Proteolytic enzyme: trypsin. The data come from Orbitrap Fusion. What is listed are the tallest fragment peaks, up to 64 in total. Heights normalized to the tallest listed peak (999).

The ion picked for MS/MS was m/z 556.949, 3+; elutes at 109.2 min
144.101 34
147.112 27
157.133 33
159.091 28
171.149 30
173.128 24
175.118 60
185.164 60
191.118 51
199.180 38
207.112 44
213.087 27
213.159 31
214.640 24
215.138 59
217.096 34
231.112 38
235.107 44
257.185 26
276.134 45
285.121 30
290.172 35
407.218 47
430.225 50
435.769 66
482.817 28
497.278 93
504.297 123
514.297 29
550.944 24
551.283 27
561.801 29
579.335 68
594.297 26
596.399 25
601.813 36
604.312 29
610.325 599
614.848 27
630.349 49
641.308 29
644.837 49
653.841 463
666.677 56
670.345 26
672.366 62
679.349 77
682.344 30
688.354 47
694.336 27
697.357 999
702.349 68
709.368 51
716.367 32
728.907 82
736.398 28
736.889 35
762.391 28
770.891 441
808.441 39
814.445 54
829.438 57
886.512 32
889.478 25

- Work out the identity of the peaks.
  175.118 y1 +R
579.335 y4 +RFT
290.172 y4^2+
497.278 y8^2+
561.801 y9^2+ +E
610.325 y10^2+ +P
653.841 y11^2+ +S
697.357 y12^2+ +S
770.891 y13^2+ +F
276.134 b3 +GAF
601.813 y10-NH3^2+
644.837 y11-H2O^2+
688.354 y12-H2O^2+
550.944 precursor-H2O^3+
185.164 int. VL-CO
207.112 int. FS-CO
213.159 int. VL
217.096 int. FS-H2O
235.107 int. FS
551.283 precursor-H2O^3+ 13C

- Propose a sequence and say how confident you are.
  1. GAFSSPESVLDRFTR: 99%

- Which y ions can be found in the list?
  y1, y4, y8, y9, y10, y11, y12 and y13.

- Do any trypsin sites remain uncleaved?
  Uncut after R12; total 1.